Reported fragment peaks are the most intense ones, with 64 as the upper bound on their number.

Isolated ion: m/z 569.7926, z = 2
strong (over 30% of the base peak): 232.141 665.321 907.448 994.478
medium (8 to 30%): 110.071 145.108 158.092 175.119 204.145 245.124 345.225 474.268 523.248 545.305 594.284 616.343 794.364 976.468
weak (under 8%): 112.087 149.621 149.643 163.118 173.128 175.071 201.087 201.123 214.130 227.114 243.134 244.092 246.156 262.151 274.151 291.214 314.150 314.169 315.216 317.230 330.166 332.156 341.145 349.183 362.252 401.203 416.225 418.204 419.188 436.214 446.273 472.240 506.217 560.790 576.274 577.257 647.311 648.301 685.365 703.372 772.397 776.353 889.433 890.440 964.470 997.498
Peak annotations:
175.119,y1 +R
262.151,y2 +S
349.183,y3 +S
436.214,y4 +S
523.248,y5 +S
594.284,y6 +A
665.321,y7 +A
794.364,y8 +E
907.448,y9 +L
232.141,b1 +[+144.1021]-S
345.225,b2 +L
474.268,b3 +E
545.305,b4 +A
616.343,b5 +A
703.372,b6 +S
964.470,b9 +SSS
158.092,y1-17
245.124,y2-17
332.156,y3-17
418.204,y4-18
419.188,y4-17
506.217,y5-17
576.274,y6-18
577.257,y6-17
647.311,y7-18
648.301,y7-17
776.353,y8-18
889.433,y9-18
685.365,b6-18
772.397,b7-18
204.145,a1
317.230,a2
446.273,a3
560.790,precursor-18^2
175.071,int(SS)
201.087,int(EA)
243.134,int(LE)
314.169,int(LEA)
112.087,immonium R-17
145.108,cleaved tag
890.440,y9-18 isotope
Suggested sequence: [+144.1021]-SLEAASSSSR
P(correct): 99%
Chemical formula: C42[13C]3H79N14[15N]O19; Monoisotopic mass: 1137.5748 Da; Precursor error: -3.6 ppm; Share of listed intensity explained: 69%; Bond coverage: 9 of 9; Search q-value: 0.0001; Cleavage: one end was not made by the enzyme

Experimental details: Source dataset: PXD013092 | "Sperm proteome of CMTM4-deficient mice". Taxonomy: Mus musculus. Proteolysis: trypsin. The spectra were recorded on Q Exactive.